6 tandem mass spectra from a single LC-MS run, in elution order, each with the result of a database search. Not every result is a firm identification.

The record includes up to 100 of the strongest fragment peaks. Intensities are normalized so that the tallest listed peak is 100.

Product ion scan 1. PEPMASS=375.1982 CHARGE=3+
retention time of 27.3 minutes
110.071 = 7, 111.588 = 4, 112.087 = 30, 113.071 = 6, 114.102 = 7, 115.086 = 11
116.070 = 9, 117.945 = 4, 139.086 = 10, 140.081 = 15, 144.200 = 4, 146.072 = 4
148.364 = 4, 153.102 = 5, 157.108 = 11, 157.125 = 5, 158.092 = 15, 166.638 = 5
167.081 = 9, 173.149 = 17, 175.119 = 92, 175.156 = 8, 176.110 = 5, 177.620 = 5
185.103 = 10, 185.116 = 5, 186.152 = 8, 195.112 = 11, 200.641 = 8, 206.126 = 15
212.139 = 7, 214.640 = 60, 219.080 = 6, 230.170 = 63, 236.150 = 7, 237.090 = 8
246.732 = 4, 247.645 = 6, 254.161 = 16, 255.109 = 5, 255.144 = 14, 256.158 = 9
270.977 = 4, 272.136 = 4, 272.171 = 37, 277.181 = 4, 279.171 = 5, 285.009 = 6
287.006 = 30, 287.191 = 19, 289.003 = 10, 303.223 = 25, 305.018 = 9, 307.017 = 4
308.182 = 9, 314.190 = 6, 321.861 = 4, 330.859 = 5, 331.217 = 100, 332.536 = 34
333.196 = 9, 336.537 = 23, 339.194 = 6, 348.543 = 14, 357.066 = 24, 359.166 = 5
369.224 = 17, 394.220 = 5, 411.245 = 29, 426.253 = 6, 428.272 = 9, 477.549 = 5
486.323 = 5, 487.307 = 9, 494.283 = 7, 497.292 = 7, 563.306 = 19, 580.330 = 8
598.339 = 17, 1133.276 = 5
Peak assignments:
* 112.087 = immonium R-NH3
* 157.108 = y1-H2O
* 158.092 = y1-NH3
* 175.119 = y1
* 206.126 = y3-NH3²⁺
* 214.640 = y3²⁺
* 230.170 = whole tag
* 256.158 = y4-H3PO4²⁺
* 303.223 = a1
* 314.190 = y2-NH3
* 331.217 = b1
* 411.245 = y3-NH3
* 426.253 = b6-H3PO4²⁺
* 428.272 = b2
* 487.307 = a3
* 497.292 = b3-H2O
* 598.339 = b4-H3PO4
Possible sequences:
- (tmt)-TPST(ph)PRR, 0.60
- (tmt)-T(ph)PSTPRR, 0.30
Same sequence; the site is what is uncertain.
Species: Homo sapiens

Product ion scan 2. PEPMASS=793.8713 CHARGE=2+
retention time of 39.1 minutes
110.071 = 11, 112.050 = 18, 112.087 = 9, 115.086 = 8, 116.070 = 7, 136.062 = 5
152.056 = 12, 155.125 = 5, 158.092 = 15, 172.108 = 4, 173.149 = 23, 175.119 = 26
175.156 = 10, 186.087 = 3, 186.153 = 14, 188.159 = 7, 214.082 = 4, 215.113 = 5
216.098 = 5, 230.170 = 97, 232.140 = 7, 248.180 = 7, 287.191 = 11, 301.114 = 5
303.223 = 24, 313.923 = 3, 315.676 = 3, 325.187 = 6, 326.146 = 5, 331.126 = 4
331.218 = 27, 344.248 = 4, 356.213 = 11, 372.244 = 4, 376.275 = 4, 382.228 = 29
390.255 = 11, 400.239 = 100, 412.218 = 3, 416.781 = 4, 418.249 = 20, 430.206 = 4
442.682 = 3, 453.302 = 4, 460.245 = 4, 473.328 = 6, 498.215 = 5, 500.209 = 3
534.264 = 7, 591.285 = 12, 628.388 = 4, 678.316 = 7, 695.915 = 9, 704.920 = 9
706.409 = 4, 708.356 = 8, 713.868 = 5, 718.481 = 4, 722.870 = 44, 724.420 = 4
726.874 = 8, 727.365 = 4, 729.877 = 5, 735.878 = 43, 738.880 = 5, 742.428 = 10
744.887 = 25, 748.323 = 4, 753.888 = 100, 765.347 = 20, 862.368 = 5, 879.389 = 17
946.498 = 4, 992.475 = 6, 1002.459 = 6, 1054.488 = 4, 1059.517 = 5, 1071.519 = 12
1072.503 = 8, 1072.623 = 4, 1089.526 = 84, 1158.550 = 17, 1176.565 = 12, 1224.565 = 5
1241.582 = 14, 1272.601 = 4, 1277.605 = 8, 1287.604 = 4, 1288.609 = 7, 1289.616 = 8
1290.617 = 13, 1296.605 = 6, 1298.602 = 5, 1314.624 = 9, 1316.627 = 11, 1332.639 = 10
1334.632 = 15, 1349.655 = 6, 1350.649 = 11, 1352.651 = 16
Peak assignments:
* 112.087 = immonium R-NH3
* 158.092 = y1-NH3
* 175.119 = y1
* 215.113 = y2-NH3
* 230.170 = whole tag
* 232.140 = y2
* 303.223 = a1
* 325.187 = internal PLN
* 331.218 = b1
* 400.239 = b2-H3PO4
* 412.218 = internal PLNS
* 430.206 = y4-NH3
* 498.215 = b2
* 534.264 = y5
* 591.285 = y6
* 678.316 = y7
* 708.356 = b4
* 724.420 = b5-H3PO4
* 744.887 = parent-H3PO4²⁺
* 748.323 = y8-NH3
* 765.347 = y8
* 862.368 = y9-NH3
* 879.389 = y9
* 992.475 = y10
* 1071.519 = y11-H2O
* 1072.503 = y11-NH3
* 1089.526 = y11
* 1158.550 = y12-H3PO4
Possible sequences:
- (tmt)-TS(ph)PLNSSGSSQGR, 0.99
Modifications: a TMT 6/10/11-plex tag on the N-terminus and phosphorylation on S2
Matched intensity: 44%
Species: Homo sapiens

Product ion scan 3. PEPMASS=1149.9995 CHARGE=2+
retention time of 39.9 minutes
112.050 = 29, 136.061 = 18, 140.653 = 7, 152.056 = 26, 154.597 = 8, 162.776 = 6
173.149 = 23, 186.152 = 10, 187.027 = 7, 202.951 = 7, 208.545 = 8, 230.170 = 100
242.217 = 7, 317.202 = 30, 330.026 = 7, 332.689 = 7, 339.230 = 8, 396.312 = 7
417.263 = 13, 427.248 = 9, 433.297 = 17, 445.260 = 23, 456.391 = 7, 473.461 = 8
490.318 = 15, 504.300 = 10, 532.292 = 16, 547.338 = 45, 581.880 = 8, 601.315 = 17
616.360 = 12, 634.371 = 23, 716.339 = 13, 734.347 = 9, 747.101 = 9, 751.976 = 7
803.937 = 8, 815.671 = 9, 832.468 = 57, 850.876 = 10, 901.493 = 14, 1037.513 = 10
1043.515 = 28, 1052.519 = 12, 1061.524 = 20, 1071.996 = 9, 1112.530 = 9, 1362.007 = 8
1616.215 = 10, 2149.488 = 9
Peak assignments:
* 230.170 = whole tag
* 317.202 = b1
* 417.263 = a2
* 427.248 = b2-H2O
* 433.297 = y2
* 445.260 = b2
* 490.318 = y3
* 504.300 = a3
* 532.292 = b3
* 547.338 = y4
* 601.315 = b4-H2O
* 616.360 = y5-H2O
* 634.371 = y5
* 716.339 = b5-H2O
* 734.347 = b5
* 832.468 = y7
* 901.493 = y8-H3PO4
Possible sequences:
- (tmt)-SQSSDT(ph)EQQS(ph)PTSGGGK(tmt), 0.85
- (tmt)-SQSS(ph)DTEQQS(ph)PTSGGGK(tmt), 0.10
Same sequence; the site is what is uncertain.
Modifications: a TMT 6/10/11-plex tag on the N-terminus, phosphorylation on T6, phosphorylation on S10 and a TMT 6/10/11-plex tag on K17
Matched intensity: 54%
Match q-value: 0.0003
Species: Homo sapiens

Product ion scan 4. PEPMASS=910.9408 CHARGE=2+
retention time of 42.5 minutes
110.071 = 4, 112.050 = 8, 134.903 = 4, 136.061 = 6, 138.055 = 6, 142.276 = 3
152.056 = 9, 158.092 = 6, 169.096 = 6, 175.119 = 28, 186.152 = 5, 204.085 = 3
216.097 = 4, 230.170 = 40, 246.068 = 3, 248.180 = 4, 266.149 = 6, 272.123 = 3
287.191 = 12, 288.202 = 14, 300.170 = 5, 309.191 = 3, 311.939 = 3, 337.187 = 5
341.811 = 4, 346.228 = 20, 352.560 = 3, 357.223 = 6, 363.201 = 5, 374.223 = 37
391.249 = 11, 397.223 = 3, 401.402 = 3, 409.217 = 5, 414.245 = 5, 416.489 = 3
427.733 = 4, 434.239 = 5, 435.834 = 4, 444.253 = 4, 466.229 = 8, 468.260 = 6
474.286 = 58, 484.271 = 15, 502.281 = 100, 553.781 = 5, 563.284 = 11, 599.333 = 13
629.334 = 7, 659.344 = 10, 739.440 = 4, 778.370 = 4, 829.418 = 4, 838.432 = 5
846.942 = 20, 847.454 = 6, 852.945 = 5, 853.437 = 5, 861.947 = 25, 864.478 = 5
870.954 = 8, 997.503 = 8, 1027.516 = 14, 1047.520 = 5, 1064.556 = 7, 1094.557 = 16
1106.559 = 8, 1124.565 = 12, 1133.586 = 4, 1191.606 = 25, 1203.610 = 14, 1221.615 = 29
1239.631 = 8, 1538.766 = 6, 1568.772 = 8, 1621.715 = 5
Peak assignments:
* 158.092 = y1-NH3
* 169.096 = internal PA
* 175.119 = y1
* 216.097 = internal SQ
* 230.170 = whole tag
* 266.149 = internal PPA
* 272.123 = internal AAE
* 287.191 = b1
* 288.202 = y2
* 337.187 = internal PPAA
* 346.228 = a2
* 357.223 = y3-H3PO4
* 363.201 = internal PPPA
* 374.223 = b2
* 434.239 = internal PPPAA
* 444.253 = y4-H3PO4
* 466.229 = internal PPAAE
* 474.286 = a3
* 484.271 = b3-H2O
* 502.281 = b3
* 563.284 = internal PPPAAE
* 599.333 = b4
* 659.344 = y6-H3PO4
* 847.454 = b7-NH3
* 861.947 = parent-H3PO4²⁺
* 864.478 = b7
* 1027.516 = y10-H3PO4
* 1047.520 = b9-NH3
* 1064.556 = b9
* 1124.565 = y11-H3PO4
* 1133.586 = b10-H2O
* 1221.615 = y12-H3PO4
Possible sequences:
- (tmt)-GSQPPPAAESQSS(ph)LR, 0.90
- (tmt)-GSQPPPAAESQS(ph)SLR, 0.05
Same sequence; the site is what is uncertain.
Modifications: a TMT 6/10/11-plex tag on the N-terminus and phosphorylation on S13
Matched intensity: 65%
Species: Homo sapiens

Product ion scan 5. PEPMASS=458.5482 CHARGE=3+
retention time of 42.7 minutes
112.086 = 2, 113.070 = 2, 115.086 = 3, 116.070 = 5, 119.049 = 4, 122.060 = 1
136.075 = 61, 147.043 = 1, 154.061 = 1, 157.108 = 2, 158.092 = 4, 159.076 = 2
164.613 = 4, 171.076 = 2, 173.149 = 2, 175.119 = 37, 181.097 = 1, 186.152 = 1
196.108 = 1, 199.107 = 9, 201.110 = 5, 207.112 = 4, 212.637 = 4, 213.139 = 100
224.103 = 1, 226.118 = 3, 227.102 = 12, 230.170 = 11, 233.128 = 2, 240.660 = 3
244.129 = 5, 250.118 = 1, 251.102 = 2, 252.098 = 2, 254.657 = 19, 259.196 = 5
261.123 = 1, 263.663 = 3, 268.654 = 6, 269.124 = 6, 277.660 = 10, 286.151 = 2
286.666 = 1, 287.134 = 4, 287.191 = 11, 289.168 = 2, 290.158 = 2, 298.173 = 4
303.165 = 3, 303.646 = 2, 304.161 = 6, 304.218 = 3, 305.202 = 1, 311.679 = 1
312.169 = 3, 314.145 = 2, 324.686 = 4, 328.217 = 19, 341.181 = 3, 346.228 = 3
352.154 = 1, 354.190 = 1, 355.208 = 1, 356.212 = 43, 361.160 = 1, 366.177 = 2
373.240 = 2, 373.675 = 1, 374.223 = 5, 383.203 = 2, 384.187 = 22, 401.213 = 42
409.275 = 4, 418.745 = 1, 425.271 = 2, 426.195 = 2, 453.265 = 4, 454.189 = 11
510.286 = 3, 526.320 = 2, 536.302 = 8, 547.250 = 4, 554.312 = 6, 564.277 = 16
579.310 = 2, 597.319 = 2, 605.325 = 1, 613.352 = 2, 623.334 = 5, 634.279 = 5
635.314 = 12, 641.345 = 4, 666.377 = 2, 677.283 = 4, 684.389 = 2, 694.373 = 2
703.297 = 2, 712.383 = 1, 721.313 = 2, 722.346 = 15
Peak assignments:
* 112.086 = immonium R-NH3
* 136.075 = immonium Y
* 157.108 = y1-H2O
* 158.092 = y1-NH3
* 159.076 = internal SA
* 175.119 = y1
* 181.097 = internal PT-H2O
* 199.107 = internal PT
* 201.110 = y3²⁺
* 227.102 = internal PE
* 230.170 = whole tag
* 233.128 = internal YP-CO
* 259.196 = a1
* 261.123 = internal YP
* 286.151 = y2-H2O
* 287.134 = y2-NH3
* 287.191 = b1
* 304.161 = y2
* 356.212 = b2-H3PO4
* 383.203 = y3-H2O
* 384.187 = y3-NH3
* 401.213 = y3
* 426.195 = a2
* 453.265 = b3-H3PO4
* 454.189 = b2
* 547.250 = y4-NH3
* 554.312 = b4-H3PO4
* 564.277 = y4
* 634.279 = b4-H2O
* 635.314 = y5
* 641.345 = b5-H3PO4
* 712.383 = b6-H3PO4
* 721.313 = b5-H2O
* 722.346 = y6
Possible sequences:
- (tmt)-GS(ph)PTSAYPER, 0.98
Modifications: a TMT 6/10/11-plex tag on the N-terminus and phosphorylation on S2
Matched intensity: 54%
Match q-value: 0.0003
Species: Homo sapiens

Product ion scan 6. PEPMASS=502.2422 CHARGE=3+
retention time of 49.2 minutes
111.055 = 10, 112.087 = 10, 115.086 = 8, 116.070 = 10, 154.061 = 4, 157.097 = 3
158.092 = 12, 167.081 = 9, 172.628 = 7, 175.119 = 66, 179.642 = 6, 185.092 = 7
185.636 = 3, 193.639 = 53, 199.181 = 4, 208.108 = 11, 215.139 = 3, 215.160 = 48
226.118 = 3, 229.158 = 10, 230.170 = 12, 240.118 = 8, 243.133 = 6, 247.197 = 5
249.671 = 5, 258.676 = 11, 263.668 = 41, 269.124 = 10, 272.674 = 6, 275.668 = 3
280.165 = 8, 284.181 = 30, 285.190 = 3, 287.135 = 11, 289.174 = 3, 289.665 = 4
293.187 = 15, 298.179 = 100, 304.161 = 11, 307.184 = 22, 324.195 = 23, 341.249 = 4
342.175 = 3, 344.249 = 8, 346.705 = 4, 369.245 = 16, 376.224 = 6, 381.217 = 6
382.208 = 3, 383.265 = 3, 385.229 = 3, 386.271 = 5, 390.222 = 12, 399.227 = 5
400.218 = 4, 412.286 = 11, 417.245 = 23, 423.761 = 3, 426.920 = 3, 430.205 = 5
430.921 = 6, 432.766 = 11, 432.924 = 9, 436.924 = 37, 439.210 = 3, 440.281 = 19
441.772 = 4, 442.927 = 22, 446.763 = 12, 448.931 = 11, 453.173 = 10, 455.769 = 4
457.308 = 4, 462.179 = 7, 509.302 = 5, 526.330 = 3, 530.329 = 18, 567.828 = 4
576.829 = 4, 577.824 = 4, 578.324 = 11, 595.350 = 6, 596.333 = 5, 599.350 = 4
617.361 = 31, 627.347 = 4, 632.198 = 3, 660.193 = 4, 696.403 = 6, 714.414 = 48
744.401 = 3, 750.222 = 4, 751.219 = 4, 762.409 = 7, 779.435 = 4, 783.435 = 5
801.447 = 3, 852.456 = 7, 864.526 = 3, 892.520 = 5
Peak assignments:
* 112.087 = immonium R-NH3
* 158.092 = y1-NH3
* 175.119 = y1
* 193.639 = b1²⁺
* 229.158 = b2²⁺
* 230.170 = whole tag
* 263.668 = b3-H3PO4²⁺
* 287.135 = y2-NH3
* 304.161 = y2
* 386.271 = b1
* 400.218 = y3-NH3
* 417.245 = y3
* 439.210 = b6-H3PO4²⁺
* 440.281 = b2-NH3
* 457.308 = b2
* 526.330 = b3-H3PO4
* 530.329 = y4
* 599.350 = y5-H2O
* 617.361 = y5
* 696.403 = y6-H2O
* 714.414 = y6
* 783.435 = y7-H3PO4
Possible sequences:
- (tmt)-RAS(ph)S(ph)PSLIER, 0.98
Modifications: a TMT 6/10/11-plex tag on the N-terminus, phosphorylation on S3 and phosphorylation on S4
Matched intensity: 36%
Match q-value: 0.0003
Species: Homo sapiens

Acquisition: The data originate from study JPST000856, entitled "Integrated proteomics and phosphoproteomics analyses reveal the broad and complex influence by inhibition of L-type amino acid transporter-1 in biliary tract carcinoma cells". Biological source: Homo sapiens. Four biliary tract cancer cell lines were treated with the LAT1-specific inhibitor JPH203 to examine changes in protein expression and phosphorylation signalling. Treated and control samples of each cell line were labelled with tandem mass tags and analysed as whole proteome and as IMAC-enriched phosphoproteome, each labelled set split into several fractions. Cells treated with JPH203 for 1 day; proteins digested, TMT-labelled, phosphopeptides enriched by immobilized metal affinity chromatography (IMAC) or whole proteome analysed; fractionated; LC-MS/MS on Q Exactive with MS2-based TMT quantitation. Conditions of this sample: strain: HuCCT1; material: biliary tract cancer cells; extract: IMAC phosphopeptide enrichment. Peptides were produced with trypsin as the protease. For these measurements the instrument was Q Exactive.